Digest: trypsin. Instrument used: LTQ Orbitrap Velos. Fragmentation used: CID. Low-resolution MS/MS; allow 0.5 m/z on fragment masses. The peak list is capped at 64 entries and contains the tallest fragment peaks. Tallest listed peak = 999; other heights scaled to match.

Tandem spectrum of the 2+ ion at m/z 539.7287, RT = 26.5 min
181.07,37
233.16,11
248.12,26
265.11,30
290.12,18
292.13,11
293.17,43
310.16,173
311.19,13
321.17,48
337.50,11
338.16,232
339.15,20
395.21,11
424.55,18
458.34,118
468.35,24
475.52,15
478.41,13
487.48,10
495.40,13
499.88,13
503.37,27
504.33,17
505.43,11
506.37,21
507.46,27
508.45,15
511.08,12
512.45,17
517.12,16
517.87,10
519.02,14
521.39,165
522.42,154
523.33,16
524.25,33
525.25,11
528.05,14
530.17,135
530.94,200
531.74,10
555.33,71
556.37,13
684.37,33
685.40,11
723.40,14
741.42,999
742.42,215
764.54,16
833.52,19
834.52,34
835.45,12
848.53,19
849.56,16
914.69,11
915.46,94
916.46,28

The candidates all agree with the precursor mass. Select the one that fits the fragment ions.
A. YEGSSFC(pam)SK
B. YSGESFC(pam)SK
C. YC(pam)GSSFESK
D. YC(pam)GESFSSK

Which one? D, YC(pam)GESFSSK.

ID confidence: 99%
Explained peaks: [(310.16, "a2"), (338.16, "b2"), (458.34, "y8^2+"), (468.35, "y4"), (506.37, "b4-18"), (524.25, "b4"), (525.25, "b4 13C"), (530.94, "p-18^2+"), (555.33, "y5"), (556.37, "y5 13C"), (684.37, "y6"), (685.40, "y6 13C"), (741.42, "y7"), (742.42, "y7 13C"), (915.46, "y8"), (916.46, "y8 13C")]